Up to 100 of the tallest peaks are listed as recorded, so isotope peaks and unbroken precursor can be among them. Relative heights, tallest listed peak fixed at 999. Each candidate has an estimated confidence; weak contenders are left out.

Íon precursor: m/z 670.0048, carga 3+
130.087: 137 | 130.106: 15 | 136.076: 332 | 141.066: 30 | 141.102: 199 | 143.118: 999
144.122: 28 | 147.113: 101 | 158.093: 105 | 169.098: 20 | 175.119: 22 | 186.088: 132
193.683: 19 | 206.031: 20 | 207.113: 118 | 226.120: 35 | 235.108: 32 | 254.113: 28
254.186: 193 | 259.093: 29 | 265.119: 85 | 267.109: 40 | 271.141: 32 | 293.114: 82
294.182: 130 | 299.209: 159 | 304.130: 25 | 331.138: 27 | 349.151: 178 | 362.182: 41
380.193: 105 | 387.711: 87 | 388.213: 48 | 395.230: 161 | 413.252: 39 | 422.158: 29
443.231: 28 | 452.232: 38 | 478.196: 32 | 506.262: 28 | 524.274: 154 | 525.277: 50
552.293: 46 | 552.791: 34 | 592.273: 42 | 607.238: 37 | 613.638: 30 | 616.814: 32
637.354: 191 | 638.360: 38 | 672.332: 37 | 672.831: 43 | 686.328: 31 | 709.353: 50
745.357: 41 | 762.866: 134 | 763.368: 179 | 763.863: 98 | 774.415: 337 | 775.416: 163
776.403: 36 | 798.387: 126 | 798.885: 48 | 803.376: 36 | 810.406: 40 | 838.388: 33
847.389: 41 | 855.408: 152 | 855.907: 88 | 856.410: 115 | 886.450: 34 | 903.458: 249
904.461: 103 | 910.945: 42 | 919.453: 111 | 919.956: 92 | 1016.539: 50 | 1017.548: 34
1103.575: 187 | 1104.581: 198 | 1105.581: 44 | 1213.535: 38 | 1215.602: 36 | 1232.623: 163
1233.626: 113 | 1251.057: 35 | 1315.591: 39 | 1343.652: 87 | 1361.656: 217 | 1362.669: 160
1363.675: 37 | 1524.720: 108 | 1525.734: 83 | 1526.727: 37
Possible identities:
  [Carbamidomethyl]-LKNAYEESLEHLETFK 0.85
Molecular formula: C90H138N22O30; Error: -1.2 ppm; Matched intensity: 89%; Backbone bonds with an ion: 15 of 15; Neutral mass: 2006.993 Da
Peak annotations: y1 +K (147.11) | y2 +F (294.18) | y3 +T (395.23) | y4 +E (524.27) | y5 +L (637.35) | y6 +H (774.42) | y6(2+) (387.71) | y7 +E (903.46) | y7(2+) (452.23) | y8 +L (1016.54) | y9 +S (1103.58) | y9(2+) (552.29) | y10 +E (1232.62) | y10(2+) (616.81) | y11 +E (1361.66) | y12 +Y (1524.72) | y12(2+) (762.87) | y13(2+) +A (798.39) | y14(2+) +N (855.41) | y15(2+) +K (919.45) | b2 +[Carbamidomethyl]-LK (299.21) | b3 +N (413.25) | b6 +AYE (776.40) | b11(2+) (686.33) | y1-NH3 (130.09) | y4-H2O (506.26) | y7-H2O(2+) (443.23) | y10-NH3 (1215.60) | y11-H2O (1343.65) | y11-H2O(2+) (672.33) | y11-NH3(2+) (672.83) | y15-NH3(2+) (910.95) | b2-H2O(2+) (141.10) | b6-NH3(2+) (380.19) | a1 (143.12) | int NA-CO (158.09) | int NA (186.09) | int AY-CO (207.11) | int AY (235.11) | int EE (259.09) | int YE-CO (265.12) | int EH (267.11) | int YE (293.11) | int NAY (349.15) | int YEE (422.16) | int NAYE (478.20) | imm Y (136.08) | a1 isotope (144.12) | y6(2+) isotope (388.21) | y4 isotope (525.28) | y9(2+) isotope (552.79) | y5 isotope (638.36) | y12(2+) isotope (763.37) | y12(2+) 2nd isotope (763.86) | y6 isotope (775.42) | y13(2+) isotope (798.89) | y14(2+) isotope (855.91) | y14(2+) 2nd isotope (856.41) | y7 isotope (904.46) | y15(2+) isotope (919.96) | y8 isotope (1017.55) | y9 isotope (1104.58) | y9 2nd isotope (1105.58) | y10 isotope (1233.63) | y11 isotope (1362.67) | y11 2nd isotope (1363.68) | y12 isotope (1525.73) | y12 2nd isotope (1526.73)

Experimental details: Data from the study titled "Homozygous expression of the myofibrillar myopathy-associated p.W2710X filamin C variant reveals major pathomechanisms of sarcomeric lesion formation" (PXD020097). The sample was obtained from Mus musculus. Digestion protease: trypsin. The experiment used Q Exactive as its mass spectrometer.